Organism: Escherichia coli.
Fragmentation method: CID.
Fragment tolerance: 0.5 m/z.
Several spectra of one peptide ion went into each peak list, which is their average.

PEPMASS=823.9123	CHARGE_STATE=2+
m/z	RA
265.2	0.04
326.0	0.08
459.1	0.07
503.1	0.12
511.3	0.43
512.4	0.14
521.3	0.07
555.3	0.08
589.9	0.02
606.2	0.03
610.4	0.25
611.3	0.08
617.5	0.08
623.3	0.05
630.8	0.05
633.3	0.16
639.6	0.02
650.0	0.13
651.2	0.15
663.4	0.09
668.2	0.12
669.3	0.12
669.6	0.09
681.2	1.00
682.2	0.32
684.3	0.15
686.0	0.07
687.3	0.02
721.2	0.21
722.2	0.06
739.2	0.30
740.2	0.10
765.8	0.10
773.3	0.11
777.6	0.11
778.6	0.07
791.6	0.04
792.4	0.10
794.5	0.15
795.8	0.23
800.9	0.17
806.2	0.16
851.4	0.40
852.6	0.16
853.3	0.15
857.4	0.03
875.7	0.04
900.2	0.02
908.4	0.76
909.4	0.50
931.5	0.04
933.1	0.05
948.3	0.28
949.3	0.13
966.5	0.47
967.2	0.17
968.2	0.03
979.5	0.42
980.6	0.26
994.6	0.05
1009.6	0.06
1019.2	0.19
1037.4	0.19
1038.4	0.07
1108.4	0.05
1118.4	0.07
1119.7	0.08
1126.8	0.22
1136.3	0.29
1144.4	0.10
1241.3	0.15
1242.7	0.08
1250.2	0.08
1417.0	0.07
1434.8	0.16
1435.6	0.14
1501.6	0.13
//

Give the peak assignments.
* 681.2 = y7
* 908.4 = y10
* 909.4 = y10 isotope
* 966.5 = b9
* 511.3 = y5
* 979.5 = y11
* 851.4 = y9
* 682.2 = y7 isotope
* 739.2 = b6
* 1136.3 = b11
* 948.3 = b9-H2O
* 980.6 = y11 isotope
* 610.4 = y6
* 721.2 = b6-H2O
* 1037.4 = b10
* 1434.8 = b14
* 852.6 = y9 isotope
* 794.5 = y8
* 853.3 = b8
* 512.4 = y5 isotope
* 949.3 = b9-H2O isotope
* 503.1 = b4-H2O
* 668.2 = b5
* 740.2 = b6 isotope
* 663.4 = y7-H2O
* 611.3 = y6 isotope
* 326.0 = y3
* 1118.4 = b11-H2O
* 521.3 = b4
* 1038.4 = b10 isotope
* 722.2 = b6-H2O isotope
* 265.2 = a2

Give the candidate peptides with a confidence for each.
{"EYIDFAGGIAVNALGH": "very high"}

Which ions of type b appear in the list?
b4, b5, b6, b8, b9, b10, b11 and b14.

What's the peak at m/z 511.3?
m/z 511.3 is identified as y5, representing the last 5 residues (NALGH), charge 1+.

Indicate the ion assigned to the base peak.
For m/z 681.2, the assignment is y7: the last 7 residues (AVNALGH), charge 1+.

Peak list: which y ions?
y3, y5, y6, y7, y8, y9, y10 and y11.